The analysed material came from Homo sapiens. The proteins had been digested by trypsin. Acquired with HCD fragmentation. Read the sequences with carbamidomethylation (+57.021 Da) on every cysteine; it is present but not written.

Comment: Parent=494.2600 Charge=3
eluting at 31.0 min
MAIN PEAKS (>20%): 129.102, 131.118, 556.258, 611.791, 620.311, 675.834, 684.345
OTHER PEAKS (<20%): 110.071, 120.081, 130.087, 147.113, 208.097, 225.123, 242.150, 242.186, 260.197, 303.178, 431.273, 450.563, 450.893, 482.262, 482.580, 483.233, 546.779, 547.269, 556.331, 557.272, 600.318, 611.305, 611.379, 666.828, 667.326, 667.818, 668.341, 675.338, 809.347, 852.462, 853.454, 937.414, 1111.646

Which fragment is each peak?
120.081 [imm. F]; 129.102 [y1-H2O]; 130.087 [y1-NH3]; 147.113 [y1]; 225.123 [b2-NH3]; 242.150 [b2]; 431.273 [y3]; 482.262 [y7^2]; 546.779 [y8^2]; 611.305 [y9-H2O^2]; 620.311 [y9^2]; 675.338 [y10-H2O^2]; 675.834 [y10-NH3^2]; 684.345 [y10^2]

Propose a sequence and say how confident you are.
  IQFERNFDRQK - very high, 99%

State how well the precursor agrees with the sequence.
m/z calculated: 494.2600. Resulting error: -0.1 ppm.

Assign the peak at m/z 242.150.
For m/z 242.150, the assignment is b2: the first 2 residues (IQ), charge 1+.

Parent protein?
U3 small nucleolar RNA-associated protein 4 homolog (UTP4, Q969X6), residues 135 to 145.

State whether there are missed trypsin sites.
2 missed, following R5 and R9.